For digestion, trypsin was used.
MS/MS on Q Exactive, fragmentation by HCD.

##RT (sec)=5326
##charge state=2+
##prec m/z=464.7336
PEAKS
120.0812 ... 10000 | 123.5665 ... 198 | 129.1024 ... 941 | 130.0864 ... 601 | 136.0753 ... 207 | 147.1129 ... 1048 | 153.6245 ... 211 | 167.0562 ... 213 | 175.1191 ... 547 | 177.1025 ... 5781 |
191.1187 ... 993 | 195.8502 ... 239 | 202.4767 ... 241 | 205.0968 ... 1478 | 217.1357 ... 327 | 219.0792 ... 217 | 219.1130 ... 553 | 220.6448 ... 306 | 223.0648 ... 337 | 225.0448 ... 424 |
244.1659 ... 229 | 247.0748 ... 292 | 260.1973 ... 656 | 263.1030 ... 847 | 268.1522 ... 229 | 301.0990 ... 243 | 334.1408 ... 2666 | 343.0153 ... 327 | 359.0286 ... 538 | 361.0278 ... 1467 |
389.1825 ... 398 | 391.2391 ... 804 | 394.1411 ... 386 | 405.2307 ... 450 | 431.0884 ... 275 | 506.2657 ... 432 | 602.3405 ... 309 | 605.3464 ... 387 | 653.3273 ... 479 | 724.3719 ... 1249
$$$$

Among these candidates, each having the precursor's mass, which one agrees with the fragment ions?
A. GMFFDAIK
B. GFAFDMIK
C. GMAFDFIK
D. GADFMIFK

B
The matched b and y ions number 2 for A, 7 for B, 2 for C and 1 for D.

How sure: 99%
Fragment matches:
120.08  imm. F
129.10  y1-H2O+
130.09  y1-NH3+
147.11  y1+
177.10  a2+
191.12  internal FA-CO
205.10  b2+
219.08  internal DM-CO
219.11  internal FA
247.07  internal DM
260.20  y2+
263.10  internal FD
334.14  internal AFD
391.24  y3+
394.14  internal FDM
506.27  y4+
653.33  y5+
724.37  y6+